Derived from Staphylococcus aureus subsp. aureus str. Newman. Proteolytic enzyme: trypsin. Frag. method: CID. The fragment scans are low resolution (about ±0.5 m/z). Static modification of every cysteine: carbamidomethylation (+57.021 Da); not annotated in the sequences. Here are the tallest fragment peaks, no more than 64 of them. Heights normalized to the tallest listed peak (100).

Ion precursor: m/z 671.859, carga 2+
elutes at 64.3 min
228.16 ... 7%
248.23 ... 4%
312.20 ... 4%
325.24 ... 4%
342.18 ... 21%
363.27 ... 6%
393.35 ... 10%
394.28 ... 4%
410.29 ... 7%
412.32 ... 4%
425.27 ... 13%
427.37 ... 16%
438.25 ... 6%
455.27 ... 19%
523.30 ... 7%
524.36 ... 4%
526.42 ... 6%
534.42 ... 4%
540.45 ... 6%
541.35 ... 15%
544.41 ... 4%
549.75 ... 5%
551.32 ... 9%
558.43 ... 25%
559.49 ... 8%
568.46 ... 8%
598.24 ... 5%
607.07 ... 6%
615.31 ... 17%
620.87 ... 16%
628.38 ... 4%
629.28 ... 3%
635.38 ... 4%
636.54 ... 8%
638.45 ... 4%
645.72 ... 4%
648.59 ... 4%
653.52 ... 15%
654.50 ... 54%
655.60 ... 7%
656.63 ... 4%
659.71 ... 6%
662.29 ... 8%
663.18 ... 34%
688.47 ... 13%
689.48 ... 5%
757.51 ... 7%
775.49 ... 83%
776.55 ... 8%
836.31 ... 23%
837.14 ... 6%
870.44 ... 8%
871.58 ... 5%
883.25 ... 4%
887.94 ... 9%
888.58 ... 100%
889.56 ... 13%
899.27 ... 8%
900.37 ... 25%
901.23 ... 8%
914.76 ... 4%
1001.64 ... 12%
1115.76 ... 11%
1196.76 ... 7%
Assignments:
b2: 228.16
b3-NH3: 325.24
b3: 342.18
y3: 412.32
a4: 427.37
b4-NH3: 438.25
b4: 455.27
y4-H2O: 523.30
a5: 540.45
y4: 541.35
b5-NH3: 551.32
y9^2: 558.43
b5: 568.46
y10^2: 615.31
b6-NH3: 638.45
prec-H2O^2: 663.18
y5: 688.47
y5 isotope: 689.48
y6-H2O: 757.51
y6: 775.49
y6 isotope: 776.55
y7: 888.58
y7 isotope: 889.56
y8: 1001.64
y9: 1115.76
b10: 1196.76
Assignment: LNNIISFEQHK (confidence 0.99)
Mods: none
Elemental formula: C60H95N17O18
Intensity explained: 58%
Cleavages seen: 9 of 10
Protein: Demethylmenaquinone methyltransferase (menG, A6QH20)
Location: 25-35
Measured neutral mass: 1341.703 Da
Order not fixed by the main ion series: Q9-H10